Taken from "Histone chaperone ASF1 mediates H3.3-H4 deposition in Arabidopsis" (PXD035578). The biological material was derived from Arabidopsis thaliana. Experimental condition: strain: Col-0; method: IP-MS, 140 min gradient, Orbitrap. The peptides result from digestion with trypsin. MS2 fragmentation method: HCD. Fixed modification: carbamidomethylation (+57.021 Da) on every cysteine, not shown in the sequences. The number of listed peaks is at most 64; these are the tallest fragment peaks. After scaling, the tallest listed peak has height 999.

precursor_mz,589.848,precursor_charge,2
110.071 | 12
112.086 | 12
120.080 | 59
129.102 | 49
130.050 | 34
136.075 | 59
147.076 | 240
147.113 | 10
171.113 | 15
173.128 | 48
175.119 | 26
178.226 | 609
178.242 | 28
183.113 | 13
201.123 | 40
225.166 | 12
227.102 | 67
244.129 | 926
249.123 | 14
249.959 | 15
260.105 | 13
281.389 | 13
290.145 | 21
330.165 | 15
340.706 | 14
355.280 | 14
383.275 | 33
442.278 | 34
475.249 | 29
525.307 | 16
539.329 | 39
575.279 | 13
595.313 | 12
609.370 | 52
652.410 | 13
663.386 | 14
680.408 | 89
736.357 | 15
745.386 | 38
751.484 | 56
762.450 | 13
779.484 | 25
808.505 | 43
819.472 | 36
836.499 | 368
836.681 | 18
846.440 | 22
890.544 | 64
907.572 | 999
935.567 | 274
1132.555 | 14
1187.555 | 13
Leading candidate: RIIPEAVGVPQ
How sure: 99%
Chemical formula: C53H91N15O15
Intensity explained: 69%
Backbone bonds with an ion: 6 of 10
Measured neutral mass: 1177.681 Da
Specificity: one end was not made by the enzyme
Stretches of unproven order: R1-I3, P4-E5, V7-G8
Annotation: 147.08 [y1 +Q], 244.13 [y2 +P], 383.28 [b3 +RII], 609.37 [b5 +PE], 680.41 [b6 +A], 340.71 [b6 2+], 836.50 [b8 +VG], 935.57 [b9 +V], 130.05 [y1-NH3], 227.10 [y2-NH3], 663.39 [b6-NH3], 762.45 [b7-NH3], 819.47 [b8-NH3], 355.28 [a3], 652.41 [a6], 808.51 [a8], 907.57 [a9], 171.11 [internal AV], 112.09 [immonium R-NH3]